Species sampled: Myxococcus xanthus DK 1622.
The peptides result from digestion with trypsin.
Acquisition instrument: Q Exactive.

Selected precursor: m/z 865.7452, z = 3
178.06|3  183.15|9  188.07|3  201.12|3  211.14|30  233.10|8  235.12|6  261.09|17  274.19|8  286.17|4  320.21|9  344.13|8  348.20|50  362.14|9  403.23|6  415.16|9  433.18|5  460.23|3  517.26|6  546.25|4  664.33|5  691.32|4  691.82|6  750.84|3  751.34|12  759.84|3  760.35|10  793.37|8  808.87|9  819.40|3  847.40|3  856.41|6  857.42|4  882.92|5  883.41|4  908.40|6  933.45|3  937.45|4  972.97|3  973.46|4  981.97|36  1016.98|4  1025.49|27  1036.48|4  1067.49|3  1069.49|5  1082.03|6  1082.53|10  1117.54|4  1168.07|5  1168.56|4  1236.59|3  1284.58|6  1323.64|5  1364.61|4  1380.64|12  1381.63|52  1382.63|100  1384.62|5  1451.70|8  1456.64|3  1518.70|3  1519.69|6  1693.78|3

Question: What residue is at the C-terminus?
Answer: Arginine [R].

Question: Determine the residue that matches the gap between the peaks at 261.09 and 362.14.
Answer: Between the peaks lies a gap of 101.05, matching threonine (T), for which the residue mass is 101.05.

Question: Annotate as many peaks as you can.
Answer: 460.23: y4; 517.26: y5; 664.33: y6; 793.37: y7; 908.40: y8; 1036.48: y9; 1323.64: y12; 1451.70: y14; 847.40: y16 2+; 882.92: y17 2+; 933.45: y18 2+; 981.97: y19 2+; 1025.49: y20 2+; 1082.03: y21 2+; 1168.07: y23 2+; 261.09: b2; 362.14: b3; 433.18: b4; 972.97: y19-H2O 2+; 973.46: y19-NH3 2+; 1016.98: y20-NH3 2+; 344.13: b3-H2O; 415.16: b4-H2O; 233.10: a2; 286.17: internal TAL; 1082.53: y21 2+ iso1

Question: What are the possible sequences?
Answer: METALSPTANQGASSLKDEFGPMGR
Chance of being right: 0.99